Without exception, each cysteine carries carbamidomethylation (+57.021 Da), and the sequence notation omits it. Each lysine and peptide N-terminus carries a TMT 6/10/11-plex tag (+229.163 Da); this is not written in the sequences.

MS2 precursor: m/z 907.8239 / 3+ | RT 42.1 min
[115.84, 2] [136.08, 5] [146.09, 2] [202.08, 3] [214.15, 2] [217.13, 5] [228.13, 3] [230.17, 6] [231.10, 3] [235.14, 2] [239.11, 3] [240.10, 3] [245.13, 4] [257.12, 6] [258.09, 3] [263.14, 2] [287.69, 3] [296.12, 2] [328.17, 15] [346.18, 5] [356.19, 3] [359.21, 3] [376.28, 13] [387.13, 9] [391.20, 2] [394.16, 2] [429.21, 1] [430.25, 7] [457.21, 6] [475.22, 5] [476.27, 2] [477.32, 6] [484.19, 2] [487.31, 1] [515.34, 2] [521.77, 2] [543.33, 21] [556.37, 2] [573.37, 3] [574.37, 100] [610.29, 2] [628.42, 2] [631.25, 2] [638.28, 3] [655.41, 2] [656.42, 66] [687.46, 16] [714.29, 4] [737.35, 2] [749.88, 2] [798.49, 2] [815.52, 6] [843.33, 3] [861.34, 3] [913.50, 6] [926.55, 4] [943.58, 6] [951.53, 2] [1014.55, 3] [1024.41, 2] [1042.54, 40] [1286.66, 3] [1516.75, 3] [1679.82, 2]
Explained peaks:
mz,ion
136.08,imm(Y)
217.13,PF-CO internal
228.13,VQ internal
230.17,cleaved tag
231.10,TE internal
235.14,YV-CO internal
245.13,PF internal
257.12,QQ internal
258.09,PC internal
263.14,YV internal
287.69,y3(2+)
328.17,PFT-H2O internal
346.18,PFT internal
356.19,VQQ internal
359.21,b1
376.28,y1
387.13,PCE internal
391.20,YVQ internal
394.16,TEY internal
430.25,b2
475.22,EPFT internal
477.32,y2
484.19,PCEP internal
515.34,a3
543.33,b3
556.37,y3-H2O
574.37,y3
628.42,a4
631.25,PCEPF internal
638.28,PFTEY internal
656.42,b4
687.46,y4
737.35,PFTEYV internal
798.49,y5-NH3
815.52,y5
913.50,b6
926.55,y6-NH3
943.58,y6
1014.55,a7
1042.54,b7
1286.66,b9
1516.75,b11
1679.82,b12
Call: EAILPCEPFTEYVQQIPTK
P(correct): 99%
Modifications: only the fixed ones
Calculated monoisotopic mass: 2720.4501 Da
Explained intensity: 89%
Bonds covered: 15 of 18
Measured neutral mass: 2720.450 Da
Residues the ladder does not order: P5-C6, P8-F9, T10-E11

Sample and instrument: In terms of species, the sample is from Chryseobacterium sp. P567. Proteolytic enzyme: trypsin. MS instrument: Orbitrap Exploris 480 | fragmentation: HCD.